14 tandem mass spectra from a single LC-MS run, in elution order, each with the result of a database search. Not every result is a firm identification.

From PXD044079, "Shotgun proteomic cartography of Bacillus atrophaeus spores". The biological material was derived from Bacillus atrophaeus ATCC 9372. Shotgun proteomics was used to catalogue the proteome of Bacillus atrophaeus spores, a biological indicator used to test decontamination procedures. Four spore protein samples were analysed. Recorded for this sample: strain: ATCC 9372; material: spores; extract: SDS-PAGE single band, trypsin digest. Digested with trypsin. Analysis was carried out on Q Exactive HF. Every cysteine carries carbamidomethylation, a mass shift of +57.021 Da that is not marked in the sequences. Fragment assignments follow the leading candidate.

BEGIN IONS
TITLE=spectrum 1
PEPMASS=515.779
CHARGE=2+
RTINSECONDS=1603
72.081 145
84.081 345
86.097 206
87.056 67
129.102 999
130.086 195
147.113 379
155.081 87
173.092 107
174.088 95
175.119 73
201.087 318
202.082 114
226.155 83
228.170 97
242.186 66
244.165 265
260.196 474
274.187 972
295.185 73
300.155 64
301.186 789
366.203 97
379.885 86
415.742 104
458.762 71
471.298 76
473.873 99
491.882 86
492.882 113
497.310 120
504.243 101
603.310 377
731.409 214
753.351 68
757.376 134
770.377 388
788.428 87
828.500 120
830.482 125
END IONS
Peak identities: 72.08 -> V immonium, 84.08 -> K-NH3 immonium, 173.09 -> a2, 175.12 -> y1, 201.09 -> b2, 274.19 -> y2, 300.16 -> b3, 366.20 -> y6++, 415.74 -> y7++, 504.24 -> y4, 603.31 -> y5, 731.41 -> y6, 757.38 -> b7, 830.48 -> y7
Putative peptide: AEVKVDDVR
Confidence in the match: very strong
Formula: C43H75N13O16 | Theoretical neutral mass: 1029.5455 Da | Matched intensity: 37% | Cleavages seen: 6 of 8 | Neutral mass: 1029.543 Da | Order taken from the database: A1-E2

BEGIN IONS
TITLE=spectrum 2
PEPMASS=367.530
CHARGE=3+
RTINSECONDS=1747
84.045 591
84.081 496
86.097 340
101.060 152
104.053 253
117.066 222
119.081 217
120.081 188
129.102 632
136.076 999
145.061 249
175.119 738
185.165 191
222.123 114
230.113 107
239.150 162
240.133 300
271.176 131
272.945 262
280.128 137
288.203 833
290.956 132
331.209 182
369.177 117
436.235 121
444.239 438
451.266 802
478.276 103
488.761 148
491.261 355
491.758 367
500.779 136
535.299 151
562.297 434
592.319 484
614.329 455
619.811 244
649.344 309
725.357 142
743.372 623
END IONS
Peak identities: 84.05 -> E-H2O immonium, 84.08 -> K-NH3 immonium, 86.10 -> L/I immonium, 136.08 -> Y immonium, 175.12 -> y1, 230.11 -> b2, 271.18 -> y2-NH3, 288.20 -> y2, 436.24 -> y6++, 451.27 -> y3, 491.26 -> y7-H2O++, 491.76 -> y7-NH3++, 614.33 -> y4, 725.36 -> y5-H2O, 743.37 -> y5
Putative peptide: TQKEYYLR
Confidence in the match: very strong
Formula: C50H77N13O15 | Theoretical neutral mass: 1099.5662 Da | Matched intensity: 54% | Cleavages seen: 6 of 7 | Neutral mass: 1099.568 Da | Order taken from the database: T1-Q2

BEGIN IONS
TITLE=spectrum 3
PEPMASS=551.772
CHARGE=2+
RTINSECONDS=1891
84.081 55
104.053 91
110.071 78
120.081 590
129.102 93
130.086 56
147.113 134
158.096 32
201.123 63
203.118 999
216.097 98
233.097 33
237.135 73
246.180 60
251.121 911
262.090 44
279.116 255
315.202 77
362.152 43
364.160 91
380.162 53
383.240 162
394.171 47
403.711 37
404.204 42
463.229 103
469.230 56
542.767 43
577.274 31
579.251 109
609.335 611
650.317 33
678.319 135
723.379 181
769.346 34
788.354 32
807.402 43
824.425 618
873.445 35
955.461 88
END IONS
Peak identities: 84.08 -> K-NH3 immonium, 104.05 -> M immonium, 110.07 -> H immonium, 120.08 -> F immonium, 129.10 -> y1-H2O, 130.09 -> y1-NH3, 147.11 -> y1, 216.10 -> TN internal, 233.10 -> MT internal, 237.14 -> HV internal, 246.18 -> y2, 251.12 -> a2, 279.12 -> b2, 362.15 -> b3-H2O, 364.16 -> PEH internal, 380.16 -> b3, 383.24 -> y3, 403.71 -> y7-H2O++, 404.20 -> y7-NH3++, 463.23 -> PEHV internal, 469.23 -> y8-H2O++, 542.77 -> parent-H2O++, 609.34 -> y5, 723.38 -> y6, 807.40 -> y7-NH3, 824.43 -> y7, 955.46 -> y8
Putative peptide: FMTNPEHVK
Confidence in the match: very strong
Formula: C49H75N13O14S | Theoretical neutral mass: 1101.5277 Da | Matched intensity: 74% | Cleavages seen: 7 of 8 | Neutral mass: 1101.529 Da | Order taken from the database: P5-E6

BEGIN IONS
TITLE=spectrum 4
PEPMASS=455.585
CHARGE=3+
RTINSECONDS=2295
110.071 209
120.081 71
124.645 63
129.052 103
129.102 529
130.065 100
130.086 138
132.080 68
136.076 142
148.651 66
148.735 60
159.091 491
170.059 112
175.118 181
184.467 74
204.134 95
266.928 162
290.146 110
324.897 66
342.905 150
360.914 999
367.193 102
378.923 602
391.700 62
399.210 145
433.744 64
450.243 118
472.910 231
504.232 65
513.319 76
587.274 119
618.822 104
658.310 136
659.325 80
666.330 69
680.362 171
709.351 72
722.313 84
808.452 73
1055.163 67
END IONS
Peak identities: 129.10 -> y1-H2O, 130.09 -> y1-NH3, 136.08 -> Y immonium, 204.13 -> y2, 367.19 -> y3, 399.21 -> b7-NH3++, 618.82 -> y11++, 680.36 -> y6, 808.45 -> y7
Putative peptide: KADEIKEAIYGK
Confidence in the match: strong
Formula: C61H101N15O20 | Theoretical neutral mass: 1363.7347 Da | Matched intensity: 23% | Cleavages seen: 5 of 11 | Neutral mass: 1363.733 Da | Order taken from the database: A2-I5, E7-I9, G11-K12

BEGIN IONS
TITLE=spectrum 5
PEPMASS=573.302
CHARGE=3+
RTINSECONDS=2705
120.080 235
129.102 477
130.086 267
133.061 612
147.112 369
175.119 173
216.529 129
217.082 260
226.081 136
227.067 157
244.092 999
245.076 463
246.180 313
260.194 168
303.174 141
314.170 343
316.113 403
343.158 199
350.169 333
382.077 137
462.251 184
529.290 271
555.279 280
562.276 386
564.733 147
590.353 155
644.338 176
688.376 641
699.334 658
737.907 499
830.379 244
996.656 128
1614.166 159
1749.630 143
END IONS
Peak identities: 129.10 -> y1-H2O, 130.09 -> y1-NH3, 147.11 -> y1, 217.08 -> SE internal, 226.08 -> b2-H2O, 227.07 -> b2-NH3, 244.09 -> b2, 245.08 -> DE internal, 246.18 -> y2, 343.16 -> b3, 462.25 -> y4, 529.29 -> y9-H2O++, 590.35 -> y5, 644.34 -> y11-NH3++, 688.38 -> y12++, 737.91 -> y13++
Putative peptide: DQVAQTKDEIKSEVK
Confidence in the match: strong
Formula: C72H124N20O28 | Theoretical neutral mass: 1716.8894 Da | Matched intensity: 54% | Cleavages seen: 6 of 14 | Neutral mass: 1716.884 Da | Order taken from the database: D1-Q2, A4-I10, S12-E13

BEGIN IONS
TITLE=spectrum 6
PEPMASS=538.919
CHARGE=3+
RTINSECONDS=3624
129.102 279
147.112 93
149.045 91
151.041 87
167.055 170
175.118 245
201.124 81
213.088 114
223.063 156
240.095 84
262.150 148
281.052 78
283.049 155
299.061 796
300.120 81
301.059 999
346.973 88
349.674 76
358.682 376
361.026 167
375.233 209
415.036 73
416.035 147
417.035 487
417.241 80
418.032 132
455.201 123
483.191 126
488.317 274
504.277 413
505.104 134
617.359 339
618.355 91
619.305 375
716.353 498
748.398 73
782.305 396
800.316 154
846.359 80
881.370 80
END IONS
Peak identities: 175.12 -> y1, 300.12 -> PSD internal, 349.67 -> y6-H2O++, 358.68 -> y6++, 417.24 -> y3, 483.19 -> b4-H2O, 504.28 -> y4, 619.31 -> y5, 716.35 -> y6, 782.31 -> b7-H2O, 800.32 -> b7, 881.37 -> b8-H2O
Putative peptide: EFSHPSDVPDSLER
Confidence in the match: strong
Formula: C69H103N19O26 | Theoretical neutral mass: 1613.7322 Da | Matched intensity: 34% | Cleavages seen: 6 of 13 | Neutral mass: 1613.735 Da | Order taken from the database: E1-D7, L12-E13

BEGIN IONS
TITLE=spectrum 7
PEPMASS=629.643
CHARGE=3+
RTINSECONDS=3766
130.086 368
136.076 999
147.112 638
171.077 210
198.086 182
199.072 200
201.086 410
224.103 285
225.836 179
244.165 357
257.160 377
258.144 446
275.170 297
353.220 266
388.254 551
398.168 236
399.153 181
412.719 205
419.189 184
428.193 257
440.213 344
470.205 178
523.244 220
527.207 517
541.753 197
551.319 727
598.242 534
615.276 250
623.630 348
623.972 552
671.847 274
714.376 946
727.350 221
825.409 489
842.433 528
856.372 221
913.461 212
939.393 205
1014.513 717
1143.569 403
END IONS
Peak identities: 130.09 -> y1-NH3, 136.08 -> Y immonium, 147.11 -> y1, 198.09 -> b2-H2O, 199.07 -> b2-NH3, 201.09 -> AE internal, 257.16 -> y2-H2O, 258.14 -> y2-NH3, 275.17 -> y2, 388.25 -> y3, 398.17 -> b4-H2O, 399.15 -> b4-NH3, 428.19 -> b8-H2O++, 440.21 -> YYL internal, 523.24 -> b10++, 527.21 -> b5-H2O, 551.32 -> y4, 598.24 -> b6-H2O, 623.63 -> parent-H2O+++, 623.97 -> parent-NH3+++, 671.85 -> y11++, 714.38 -> y5, 825.41 -> y6-NH3, 842.43 -> y6, 856.37 -> b8-NH3, 913.46 -> y7, 1014.51 -> y8, 1143.57 -> y9
Putative peptide: QSAEEAKETAQYYLQK
Confidence in the match: very strong
Formula: C82H127N21O30 | Theoretical neutral mass: 1885.9058 Da | Matched intensity: 82% | Cleavages seen: 10 of 15 | Neutral mass: 1885.907 Da | Order taken from the database: Q1-E5, A6-K7

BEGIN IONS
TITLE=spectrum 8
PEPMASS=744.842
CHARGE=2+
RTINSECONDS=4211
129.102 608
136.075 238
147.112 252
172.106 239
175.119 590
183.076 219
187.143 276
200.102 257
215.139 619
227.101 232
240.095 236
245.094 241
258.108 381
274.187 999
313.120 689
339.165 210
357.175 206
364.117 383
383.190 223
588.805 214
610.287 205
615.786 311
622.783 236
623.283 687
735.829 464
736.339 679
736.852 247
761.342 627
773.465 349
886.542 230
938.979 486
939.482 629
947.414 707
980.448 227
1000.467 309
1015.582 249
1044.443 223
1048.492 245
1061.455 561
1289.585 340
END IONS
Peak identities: 172.11 -> a2, 175.12 -> y1, 183.08 -> b2-NH3, 200.10 -> b2, 274.19 -> y2, 735.83 -> parent-H2O++, 761.34 -> y6, 947.41 -> y7, 1044.44 -> y8-NH3, 1061.46 -> y8, 1289.59 -> y10
Putative peptide: QADLNWENEDVR
Confidence in the match: very strong
Formula: C62H93N19O24 | Theoretical neutral mass: 1487.6641 Da | Matched intensity: 34% | Cleavages seen: 6 of 11 | Neutral mass: 1487.669 Da | Order taken from the database: Q1-A2, D3-L4, E7-D10
Apparently also in the isolation window: QEVPEEEYTIELGKADVKR (3+), giving 258.11 -> b2, 357.18 -> b3, 773.47 -> y7, 886.54 -> y8, 1015.58 -> y9

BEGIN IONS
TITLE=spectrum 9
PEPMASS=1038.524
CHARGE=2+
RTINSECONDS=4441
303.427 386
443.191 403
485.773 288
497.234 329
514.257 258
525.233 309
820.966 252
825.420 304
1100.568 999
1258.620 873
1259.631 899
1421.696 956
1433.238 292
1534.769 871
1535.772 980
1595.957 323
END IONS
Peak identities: 443.19 -> b5, 525.23 -> b6-NH3, 1100.57 -> y10, 1258.62 -> y12, 1259.63 -> y12 iso1, 1421.70 -> y13, 1534.77 -> y14, 1535.77 -> y14 iso1
Putative peptide: AAENGVLYGTPTAHEVTFAK
Confidence in the match: strong
Formula: C93H142N24O30 | Theoretical neutral mass: 2075.0324 Da | Matched intensity: 72% | Cleavages seen: 5 of 19 | Neutral mass: 2075.033 Da | Order taken from the database: A1-G5, G9-T10, P11-K20

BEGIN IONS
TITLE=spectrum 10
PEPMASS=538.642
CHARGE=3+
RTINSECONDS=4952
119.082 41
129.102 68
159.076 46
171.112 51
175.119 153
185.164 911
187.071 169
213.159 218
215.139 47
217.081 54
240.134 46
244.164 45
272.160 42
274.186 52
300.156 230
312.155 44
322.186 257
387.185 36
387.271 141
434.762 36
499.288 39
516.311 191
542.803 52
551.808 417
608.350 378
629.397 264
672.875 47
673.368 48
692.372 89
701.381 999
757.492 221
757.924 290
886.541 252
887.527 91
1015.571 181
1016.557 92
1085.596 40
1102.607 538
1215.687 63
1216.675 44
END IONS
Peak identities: 159.08 -> GE-CO internal, 171.11 -> LG internal, 175.12 -> y1, 185.16 -> a2, 187.07 -> GE internal, 213.16 -> b2, 217.08 -> SE internal, 274.19 -> y2, 300.16 -> LGE internal, 387.19 -> EEK internal, 387.27 -> y3, 434.76 -> y7-H2O++, 499.29 -> y4-NH3, 516.31 -> y4, 542.80 -> y9-H2O++, 551.81 -> y9++, 608.35 -> y10++, 629.40 -> y5, 672.88 -> y11++, 692.37 -> y12-H2O++, 701.38 -> y12++, 757.49 -> y6, 757.92 -> y13++, 886.54 -> y7, 1015.57 -> y8, 1102.61 -> y9, 1215.69 -> y10
Putative peptide: VLGEISEEKLEIVR
Confidence in the match: very strong
Formula: C71H124N18O24 | Theoretical neutral mass: 1612.9036 Da | Matched intensity: 87% | Cleavages seen: 13 of 13 | Neutral mass: 1612.904 Da | Order taken from the database: none

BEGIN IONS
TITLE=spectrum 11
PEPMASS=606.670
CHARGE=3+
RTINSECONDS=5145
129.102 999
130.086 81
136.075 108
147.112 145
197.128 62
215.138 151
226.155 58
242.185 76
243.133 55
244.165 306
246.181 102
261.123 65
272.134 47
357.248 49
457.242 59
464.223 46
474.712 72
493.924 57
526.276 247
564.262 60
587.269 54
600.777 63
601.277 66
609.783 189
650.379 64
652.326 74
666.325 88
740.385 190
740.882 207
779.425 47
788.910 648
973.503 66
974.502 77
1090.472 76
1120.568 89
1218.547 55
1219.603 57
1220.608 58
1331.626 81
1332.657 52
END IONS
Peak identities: 129.10 -> y1-H2O, 130.09 -> y1-NH3, 136.08 -> Y immonium, 147.11 -> y1, 242.19 -> b2, 246.18 -> y2, 457.24 -> PPYV internal, 493.92 -> y13+++, 526.28 -> y14+++, 650.38 -> y6, 740.39 -> y13++, 740.88 -> y13++ iso1, 779.43 -> y7, 788.91 -> y14++, 973.50 -> y9, 974.50 -> y9 iso1, 1120.57 -> y10
Putative peptide: IKPPYVFGHEFSGIVK
Confidence in the match: very strong
Formula: C89H132N20O21 | Theoretical neutral mass: 1816.9876 Da | Matched intensity: 63% | Cleavages seen: 8 of 15 | Neutral mass: 1816.988 Da | Order taken from the database: I1-K2, P4-V6, G8-H9, F11-I14

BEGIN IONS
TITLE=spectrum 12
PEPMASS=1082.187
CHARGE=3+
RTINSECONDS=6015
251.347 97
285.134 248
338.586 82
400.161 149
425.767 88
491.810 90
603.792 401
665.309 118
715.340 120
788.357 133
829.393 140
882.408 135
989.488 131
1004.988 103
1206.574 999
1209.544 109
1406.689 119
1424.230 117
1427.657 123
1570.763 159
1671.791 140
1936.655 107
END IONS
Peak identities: 285.13 -> b2, 400.16 -> b3, 603.79 -> y10++, 829.39 -> b15-H2O++, 1206.57 -> y10, 1406.69 -> y12
Putative peptide: FHDGKELTADDVVFTYSIPLDKDYNGER
Confidence in the match: weak
Neutral mass: 3243.539 Da

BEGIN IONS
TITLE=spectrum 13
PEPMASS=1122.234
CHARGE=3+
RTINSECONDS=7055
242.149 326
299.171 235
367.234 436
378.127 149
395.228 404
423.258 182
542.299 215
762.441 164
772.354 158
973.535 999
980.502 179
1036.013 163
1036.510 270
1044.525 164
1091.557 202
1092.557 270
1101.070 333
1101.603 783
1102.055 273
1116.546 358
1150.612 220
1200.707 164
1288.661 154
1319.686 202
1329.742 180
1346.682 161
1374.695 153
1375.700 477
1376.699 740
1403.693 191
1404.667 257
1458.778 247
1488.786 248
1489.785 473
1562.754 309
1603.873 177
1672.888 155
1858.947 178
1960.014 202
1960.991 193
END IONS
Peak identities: 242.15 -> b2, 299.17 -> b3, 378.13 -> FDD internal, 395.23 -> b4-NH3, 423.26 -> y3, 542.30 -> b5-NH3, 762.44 -> y6, 772.35 -> b7-NH3, 973.54 -> y8, 980.50 -> y17++, 1036.01 -> y18-NH3++, 1036.51 -> y18-NH3++ iso1, 1044.53 -> y18++, 1092.56 -> y19-NH3++, 1101.07 -> y19++, 1116.55 -> parent-NH3+++, 1150.61 -> y20++, 1200.71 -> y10, 1288.66 -> y22++, 1329.74 -> y11, 1403.69 -> y24++, 1458.78 -> y12, 1672.89 -> y14, 1858.95 -> y16, 1960.01 -> y17
Putative peptide: QIGLFDDFEVIQTADDVEEVKPNPELYLK
Confidence in the match: very strong
Formula: C153H234N34O51 | Theoretical neutral mass: 3363.6762 Da | Matched intensity: 55% | Cleavages seen: 16 of 28 | Neutral mass: 3363.680 Da | Order taken from the database: Q1-I2, L4-F5, F8-E9, A14-D15, D16-V17, V20-K21, P22-N23, P24-L26, Y27-K29

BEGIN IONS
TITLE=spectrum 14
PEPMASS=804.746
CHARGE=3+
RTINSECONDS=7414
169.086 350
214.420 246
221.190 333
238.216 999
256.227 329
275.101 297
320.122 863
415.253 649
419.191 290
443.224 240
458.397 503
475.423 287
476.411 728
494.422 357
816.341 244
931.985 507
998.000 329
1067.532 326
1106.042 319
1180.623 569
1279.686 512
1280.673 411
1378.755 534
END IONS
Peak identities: 320.12 -> b3, 419.19 -> b4, 931.99 -> y18++, 1067.53 -> y9, 1180.62 -> y10, 1279.69 -> y11, 1378.76 -> y12
Putative peptide: DGFVMGEGAGIVVLEELEHALAR
Confidence in the match: strong
Formula: C106H170N28O34S | Theoretical neutral mass: 2411.2155 Da | Matched intensity: 35% | Cleavages seen: 7 of 22 | Neutral mass: 2411.216 Da | Order taken from the database: D1-F3, G6-I11, E15-R23